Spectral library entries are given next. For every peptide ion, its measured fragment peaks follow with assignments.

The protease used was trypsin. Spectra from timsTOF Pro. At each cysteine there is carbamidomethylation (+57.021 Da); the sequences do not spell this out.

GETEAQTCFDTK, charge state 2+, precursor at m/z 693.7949
m/z=1368.572 relInt=0.18; m/z=1201.512 relInt=0.15; m/z=1200.524 relInt=0.05 assignment=y10; m/z=1184.515 relInt=0.05; m/z=1099.469 relInt=0.35 assignment=y9; m/z=1081.454 relInt=0.07 assignment=y9-H2O; m/z=972.447 relInt=0.05; m/z=970.423 relInt=0.81 assignment=y8; m/z=952.403 relInt=0.28 assignment=y8-H2O; m/z=914.391 relInt=0.06
m/z=899.393 relInt=0.50 assignment=y7; m/z=881.370 relInt=0.21 assignment=y7-H2O; m/z=865.337 relInt=0.06; m/z=811.320 relInt=0.05; m/z=771.333 relInt=1.00 assignment=y6; m/z=737.256 relInt=0.05; m/z=731.022 relInt=0.06; m/z=717.311 relInt=0.10 assignment=b7; m/z=701.276 relInt=0.05; m/z=700.291 relInt=0.05 assignment=b7-NH3
m/z=682.009 relInt=0.06; m/z=679.722 relInt=0.05; m/z=676.279 relInt=0.12; m/z=670.286 relInt=0.39 assignment=y5; m/z=664.249 relInt=0.08; m/z=662.323 relInt=0.05; m/z=656.658 relInt=0.05; m/z=652.243 relInt=0.09; m/z=644.764 relInt=0.05; m/z=640.775 relInt=0.05
m/z=619.309 relInt=0.07; m/z=616.265 relInt=0.08 assignment=b6; m/z=606.257 relInt=0.05; m/z=600.755 relInt=0.15 assignment=y10^2; m/z=598.247 relInt=0.07 assignment=b6-H2O; m/z=592.253 relInt=0.07 assignment=y10-NH3^2; m/z=591.752 relInt=0.07 assignment=y10-H2O^2; m/z=579.241 relInt=0.05; m/z=578.750 relInt=0.05; m/z=563.189 relInt=0.05
m/z=559.283 relInt=0.05; m/z=524.184 relInt=0.09; m/z=510.256 relInt=0.23 assignment=y4; m/z=488.197 relInt=0.12 assignment=b5; m/z=487.218 relInt=0.05; m/z=483.241 relInt=0.05; m/z=474.239 relInt=0.04; m/z=470.185 relInt=0.10 assignment=b5-H2O; m/z=461.707 relInt=0.05; m/z=443.192 relInt=0.08
m/z=441.699 relInt=0.04; m/z=399.151 relInt=0.14 assignment=b4-H2O; m/z=381.136 relInt=0.09; m/z=373.144 relInt=0.06; m/z=371.154 relInt=0.06; m/z=371.120 relInt=0.05; m/z=363.202 relInt=0.05; m/z=363.185 relInt=0.07 assignment=y3; m/z=355.103 relInt=0.05; m/z=354.141 relInt=0.06
m/z=302.130 relInt=0.07; m/z=280.106 relInt=0.05; m/z=270.105 relInt=0.07 assignment=b3-H2O; m/z=231.098 relInt=0.07 assignment=int ET
Confidence in the match: high, 99%

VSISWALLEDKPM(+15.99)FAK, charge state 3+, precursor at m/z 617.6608
m/z=1535.753 relInt=0.25; m/z=1278.677 relInt=0.23 assignment=y11; m/z=1207.641 relInt=0.39 assignment=y10; m/z=1095.564 relInt=0.86 assignment=y9 iso1; m/z=1094.558 relInt=0.65 assignment=y9; m/z=1038.443 relInt=0.34; m/z=1031.553 relInt=0.36; m/z=981.475 relInt=0.75 assignment=y8; m/z=974.497 relInt=0.29; m/z=928.463 relInt=0.25
m/z=917.477 relInt=0.28 assignment=y8-CH4SO; m/z=900.478 relInt=0.24; m/z=876.967 relInt=0.40; m/z=852.429 relInt=0.32 assignment=y7; m/z=835.201 relInt=0.32; m/z=825.886 relInt=0.28; m/z=804.914 relInt=0.31; m/z=789.431 relInt=0.22; m/z=776.394 relInt=1.00 assignment=y13^2; m/z=759.422 relInt=0.23
m/z=744.394 relInt=0.90 assignment=y13-CH4SO^2; m/z=737.401 relInt=0.30 assignment=y6; m/z=736.940 relInt=0.28; m/z=735.905 relInt=0.22; m/z=731.226 relInt=0.30; m/z=730.284 relInt=0.31; m/z=724.862 relInt=0.40; m/z=684.406 relInt=0.55; m/z=673.405 relInt=0.45 assignment=y6-CH4SO; m/z=665.780 relInt=0.34
m/z=635.820 relInt=0.25; m/z=626.344 relInt=0.23; m/z=609.318 relInt=0.23; m/z=609.302 relInt=0.29 assignment=y5; m/z=580.292 relInt=0.22; m/z=571.324 relInt=0.27; m/z=570.251 relInt=0.26; m/z=569.610 relInt=0.38; m/z=553.807 relInt=0.25; m/z=548.285 relInt=0.44
m/z=546.277 relInt=0.29; m/z=545.305 relInt=0.62 assignment=y5-CH4SO; m/z=544.698 relInt=0.24; m/z=536.461 relInt=0.35; m/z=527.251 relInt=0.35; m/z=522.348 relInt=0.31; m/z=520.294 relInt=0.24; m/z=475.241 relInt=0.23; m/z=473.873 relInt=0.53; m/z=472.288 relInt=0.26
m/z=459.267 relInt=0.25; m/z=458.238 relInt=0.41; m/z=456.213 relInt=0.28; m/z=442.217 relInt=0.27; m/z=388.790 relInt=0.42; m/z=383.886 relInt=0.35; m/z=371.214 relInt=0.43; m/z=361.147 relInt=0.27; m/z=345.161 relInt=0.36; m/z=327.145 relInt=0.25
m/z=258.120 relInt=0.26; m/z=251.254 relInt=0.25; m/z=246.122 relInt=0.24; m/z=227.082 relInt=0.23
Confidence in the match: high, 99%

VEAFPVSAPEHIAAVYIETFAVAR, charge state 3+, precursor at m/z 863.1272
m/z=2488.284 relInt=0.03 assignment=y23; m/z=2470.272 relInt=0.02 assignment=y23-H2O; m/z=2359.242 relInt=0.16 assignment=y22; m/z=2340.251 relInt=0.02; m/z=2288.205 relInt=0.13 assignment=y21; m/z=2146.155 relInt=0.03; m/z=2141.137 relInt=1.00 assignment=y20; m/z=2140.939 relInt=0.01; m/z=2123.127 relInt=0.04 assignment=y20-H2O; m/z=2044.085 relInt=0.06 assignment=y19
m/z=1945.015 relInt=0.13 assignment=y18; m/z=1927.011 relInt=0.02 assignment=y18-H2O; m/z=1857.984 relInt=0.05 assignment=y17; m/z=1786.947 relInt=0.10 assignment=y16; m/z=1560.851 relInt=0.02 assignment=y14; m/z=1518.802 relInt=0.01 assignment=b15; m/z=1423.784 relInt=0.02 assignment=y13; m/z=1419.729 relInt=0.02 assignment=b14; m/z=1348.714 relInt=0.01; m/z=1310.710 relInt=0.05 assignment=y12
m/z=1239.670 relInt=0.03 assignment=y11; m/z=1235.639 relInt=0.03 assignment=y23-H2O^2; m/z=1235.426 relInt=0.01; m/z=1168.637 relInt=0.01 assignment=y10; m/z=1072.576 relInt=0.02; m/z=1069.567 relInt=0.05 assignment=y9; m/z=1049.540 relInt=0.01; m/z=978.503 relInt=0.01; m/z=973.510 relInt=0.10; m/z=906.503 relInt=0.07 assignment=y8
m/z=902.471 relInt=0.04; m/z=876.459 relInt=0.01; m/z=831.435 relInt=0.05; m/z=793.419 relInt=0.11 assignment=y7; m/z=777.389 relInt=0.01; m/z=718.387 relInt=0.01; m/z=718.352 relInt=0.04; m/z=706.352 relInt=0.01; m/z=690.356 relInt=0.01; m/z=664.377 relInt=0.06 assignment=y6
m/z=635.314 relInt=0.01; m/z=618.320 relInt=0.03; m/z=563.327 relInt=0.03 assignment=y5; m/z=560.792 relInt=0.02; m/z=548.281 relInt=0.01 assignment=int PEHIA; m/z=447.223 relInt=0.04 assignment=b4; m/z=419.227 relInt=0.06 assignment=a4; m/z=416.261 relInt=0.01 assignment=y4; m/z=300.154 relInt=0.12 assignment=b3; m/z=229.116 relInt=0.04 assignment=b2
Confidence in the match: high, 99%